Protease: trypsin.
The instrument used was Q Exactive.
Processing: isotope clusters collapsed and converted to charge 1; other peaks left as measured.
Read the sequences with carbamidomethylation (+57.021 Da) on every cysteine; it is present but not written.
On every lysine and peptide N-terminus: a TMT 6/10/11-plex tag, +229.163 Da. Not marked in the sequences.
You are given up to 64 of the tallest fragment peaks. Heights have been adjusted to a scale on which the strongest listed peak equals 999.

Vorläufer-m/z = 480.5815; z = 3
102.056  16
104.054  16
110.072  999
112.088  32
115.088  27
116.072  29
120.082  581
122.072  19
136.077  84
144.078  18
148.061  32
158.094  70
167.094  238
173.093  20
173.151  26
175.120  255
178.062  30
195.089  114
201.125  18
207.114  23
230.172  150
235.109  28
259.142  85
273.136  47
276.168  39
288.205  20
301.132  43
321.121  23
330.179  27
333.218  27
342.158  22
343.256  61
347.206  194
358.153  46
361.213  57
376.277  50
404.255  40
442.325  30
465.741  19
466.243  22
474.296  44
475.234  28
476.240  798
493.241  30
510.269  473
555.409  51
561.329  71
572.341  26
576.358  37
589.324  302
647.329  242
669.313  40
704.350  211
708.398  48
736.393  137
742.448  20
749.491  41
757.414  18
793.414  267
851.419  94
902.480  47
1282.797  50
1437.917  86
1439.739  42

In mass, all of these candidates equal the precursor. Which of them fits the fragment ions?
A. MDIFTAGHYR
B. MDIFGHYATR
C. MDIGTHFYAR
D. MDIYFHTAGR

B, MDIFGHYATR.

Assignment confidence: 99%
Matched peaks:
110.072 imm(H)
476.240 b2
120.082 imm(F)
510.269 y4
589.324 b3
793.414 b5
175.120 y1
647.329 y5
167.094 int. GH-CO
704.350 y6
347.206 y3
230.172 intact tag
736.393 b4
195.089 int. GH
851.419 y7
259.142 y2-NH3
136.077 imm(Y)
561.329 a3
158.094 y1-NH3
361.213 b1
708.398 a4
273.136 int. HY-CO
358.153 int. GHY
301.132 int. HY
1439.739 p
276.168 y2
112.088 imm(R-NH3)
493.241 y4-NH3
235.109 int. YA
333.218 a1
330.179 y3-NH3
207.114 int. YA-CO
342.158 int. FGH
466.243 b6++ M+1
173.093 int. AT
465.741 b6++
104.054 imm(M)